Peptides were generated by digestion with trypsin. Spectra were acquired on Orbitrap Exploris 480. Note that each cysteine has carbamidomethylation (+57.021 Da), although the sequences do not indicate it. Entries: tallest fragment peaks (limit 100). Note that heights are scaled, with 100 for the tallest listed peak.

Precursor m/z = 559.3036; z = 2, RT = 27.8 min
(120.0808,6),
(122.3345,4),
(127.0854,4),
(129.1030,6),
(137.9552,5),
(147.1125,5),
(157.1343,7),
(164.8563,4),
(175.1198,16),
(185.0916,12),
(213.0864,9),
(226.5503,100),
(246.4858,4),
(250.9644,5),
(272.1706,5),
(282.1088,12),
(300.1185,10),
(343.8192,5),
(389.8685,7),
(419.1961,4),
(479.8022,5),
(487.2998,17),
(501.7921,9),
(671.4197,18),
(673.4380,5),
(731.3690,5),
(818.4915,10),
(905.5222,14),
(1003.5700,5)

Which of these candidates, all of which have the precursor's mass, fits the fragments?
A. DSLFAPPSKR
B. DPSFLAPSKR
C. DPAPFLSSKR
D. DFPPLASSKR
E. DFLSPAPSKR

Option B, DPSFLAPSKR.

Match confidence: 99%
Annotation: [(175.1198, "y1 +R"), (487.2998, "y4 +PSK"), (671.4197, "y6 +LA"), (818.4915, "y7 +F"), (905.5222, "y8 +S"), (501.7921, "y9^2+ +P"), (213.0864, "b2 +DP"), (300.1185, "b3 +S"), (282.1088, "b3-H2O"), (185.0916, "a2"), (120.0808, "Imm-F")]